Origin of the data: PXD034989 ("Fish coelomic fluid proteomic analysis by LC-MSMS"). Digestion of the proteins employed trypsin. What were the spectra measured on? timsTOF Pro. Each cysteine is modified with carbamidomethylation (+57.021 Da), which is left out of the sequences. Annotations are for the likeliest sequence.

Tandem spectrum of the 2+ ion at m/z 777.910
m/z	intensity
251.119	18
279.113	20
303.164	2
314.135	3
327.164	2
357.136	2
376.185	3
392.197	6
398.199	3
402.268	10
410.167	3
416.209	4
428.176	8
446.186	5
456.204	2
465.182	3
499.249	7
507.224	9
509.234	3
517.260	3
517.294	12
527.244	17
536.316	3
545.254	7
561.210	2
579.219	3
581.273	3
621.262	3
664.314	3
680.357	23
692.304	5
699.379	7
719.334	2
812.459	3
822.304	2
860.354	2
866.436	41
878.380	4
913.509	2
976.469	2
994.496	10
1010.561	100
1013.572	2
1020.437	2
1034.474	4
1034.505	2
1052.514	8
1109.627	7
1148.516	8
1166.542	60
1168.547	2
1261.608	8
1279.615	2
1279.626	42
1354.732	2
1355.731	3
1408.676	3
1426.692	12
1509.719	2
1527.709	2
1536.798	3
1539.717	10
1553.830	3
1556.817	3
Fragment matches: 536.316 [y4]; 699.379 [y5 +Y]; 812.459 [y6 +L]; 913.509 [y7 +T]; 1010.561 [y8 +P]; 1109.627 [y9 +V]; 1354.732 [y12 +SGT]; 446.186 [b5]; 545.254 [b6 +V]; 428.176 [b5-H2O]; 527.244 [b6-H2O]; 517.260 [a6]; 1355.731 [y12 iso1]
Putative peptide: AESGTVPTLYFTIR (confident)
PTMs: none | Monoisotopic mass: 1553.8090 Da | Share of listed intensity explained: 29% | Observed mass: 1553.805 Da